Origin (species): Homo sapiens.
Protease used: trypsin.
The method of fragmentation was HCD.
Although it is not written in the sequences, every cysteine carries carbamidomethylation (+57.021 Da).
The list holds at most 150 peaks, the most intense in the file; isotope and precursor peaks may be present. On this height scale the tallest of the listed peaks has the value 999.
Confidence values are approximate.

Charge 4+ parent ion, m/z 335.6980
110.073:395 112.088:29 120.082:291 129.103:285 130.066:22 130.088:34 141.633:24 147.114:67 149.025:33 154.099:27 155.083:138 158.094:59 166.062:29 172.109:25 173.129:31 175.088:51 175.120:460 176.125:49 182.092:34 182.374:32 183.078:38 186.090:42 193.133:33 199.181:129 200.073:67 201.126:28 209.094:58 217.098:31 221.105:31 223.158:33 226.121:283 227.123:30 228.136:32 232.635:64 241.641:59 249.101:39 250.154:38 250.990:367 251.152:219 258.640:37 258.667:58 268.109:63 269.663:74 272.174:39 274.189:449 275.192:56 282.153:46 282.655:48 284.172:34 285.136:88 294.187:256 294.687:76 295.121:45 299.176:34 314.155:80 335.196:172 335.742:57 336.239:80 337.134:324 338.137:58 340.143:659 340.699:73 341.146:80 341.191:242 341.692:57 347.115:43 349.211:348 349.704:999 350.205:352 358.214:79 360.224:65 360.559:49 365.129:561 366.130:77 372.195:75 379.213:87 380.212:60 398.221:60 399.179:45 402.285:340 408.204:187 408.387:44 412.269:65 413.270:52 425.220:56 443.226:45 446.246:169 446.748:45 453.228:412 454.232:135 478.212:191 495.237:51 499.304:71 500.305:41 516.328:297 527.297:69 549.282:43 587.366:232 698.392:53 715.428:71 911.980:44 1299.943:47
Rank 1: NFHLIQANKVR
Assignment confidence: very high, 99%
Also possible: -
PTMs: none
Formula: C60H98N20O15
Calculated monoisotopic mass: 1338.7521 Da
Error: +8.1 ppm
Intensity explained: 40%
Cleavages seen: 8 of 10
Protein: Mesoderm induction early response protein 2 (MIER2, Q8N344)
Neutral mass: 1338.763 Da
Residues the ladder does not order: N1-F2
Fragment matches:
immonium H: 110.073
immonium R-17: 112.088
immonium F: 120.082
y(1)-17: 158.094
y(1): 175.120
y(1)+i: 176.125
y(3)-17(2+): 193.133
y(4)-17(2+): 250.154
y(4)(2+): 258.667
y(2): 274.189
y(2)+i: 275.192
y(5)(2+): 294.187
y(5)(2+)+i: 294.687
y(6)-17(2+): 349.704
y(6)-17(2+)+i: 350.205
y(6)(2+): 358.214
y(9)(3+): 360.224
y(9)(3+)+i: 360.559
int(FHL): 398.221
b(3): 399.179
y(3): 402.285
b(4)-17: 495.237
y(4)-17: 499.304
y(4)-17+i: 500.305
y(4): 516.328
y(5): 587.366
y(6)-17: 698.392
y(6): 715.428